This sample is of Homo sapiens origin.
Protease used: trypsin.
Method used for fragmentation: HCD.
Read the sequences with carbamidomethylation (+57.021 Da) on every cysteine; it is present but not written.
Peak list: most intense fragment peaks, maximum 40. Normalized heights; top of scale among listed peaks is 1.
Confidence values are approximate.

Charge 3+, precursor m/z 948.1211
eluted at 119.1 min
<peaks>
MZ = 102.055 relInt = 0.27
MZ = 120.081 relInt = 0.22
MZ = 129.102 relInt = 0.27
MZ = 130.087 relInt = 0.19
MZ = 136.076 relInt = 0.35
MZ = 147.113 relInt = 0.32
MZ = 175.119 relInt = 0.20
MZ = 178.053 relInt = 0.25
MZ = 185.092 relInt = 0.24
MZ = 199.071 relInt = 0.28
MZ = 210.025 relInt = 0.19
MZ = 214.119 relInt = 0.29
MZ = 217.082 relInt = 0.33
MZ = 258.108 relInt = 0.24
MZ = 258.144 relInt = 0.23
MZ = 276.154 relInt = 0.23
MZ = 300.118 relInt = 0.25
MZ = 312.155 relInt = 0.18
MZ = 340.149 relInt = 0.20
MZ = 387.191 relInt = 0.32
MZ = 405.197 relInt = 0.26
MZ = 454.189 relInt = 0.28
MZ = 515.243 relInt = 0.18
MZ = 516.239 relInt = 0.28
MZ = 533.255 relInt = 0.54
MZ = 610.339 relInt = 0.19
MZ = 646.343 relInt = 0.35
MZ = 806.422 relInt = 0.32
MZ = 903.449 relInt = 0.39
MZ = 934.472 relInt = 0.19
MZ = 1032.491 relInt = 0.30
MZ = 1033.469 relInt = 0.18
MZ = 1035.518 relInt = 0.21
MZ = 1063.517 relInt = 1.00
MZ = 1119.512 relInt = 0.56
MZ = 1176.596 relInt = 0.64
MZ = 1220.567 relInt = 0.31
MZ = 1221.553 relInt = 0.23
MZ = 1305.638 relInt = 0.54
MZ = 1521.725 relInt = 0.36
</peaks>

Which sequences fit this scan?
[Gln->pyro-Glu]-QEVNPVRQEIESETTSEEQIQEEK (very strong, 99%)

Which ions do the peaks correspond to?
102.055: imm E, 129.102: y1-H2O, 130.087: y1-NH3, 147.113: y1, 199.071: int. ES-H2O, 214.119: int. VN, 217.082: int. ES, 258.108: int. QE, 258.144: y2-H2O, 276.154: y2, 312.155: a3, 340.149: b3, 387.191: y3-H2O, 405.197: y3, 454.189: b4, 515.243: y4-H2O, 533.255: y4, 646.343: y5, 806.422: b7, 903.449: y7, 934.472: b8, 1032.491: y8, 1035.518: a9, 1063.517: b9, 1119.512: y9, 1176.596: b10, 1220.567: y10, 1305.638: b11, 1521.725: b13

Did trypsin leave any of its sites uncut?
Missed after R7; count 1.

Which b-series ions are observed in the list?
b3, b4, b7, b8, b9, b10, b11 and b13.

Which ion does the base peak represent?
The identity of the m/z 1063.517 peak is b9: the first 9 residues (QEVNPVRQE), charge 1+.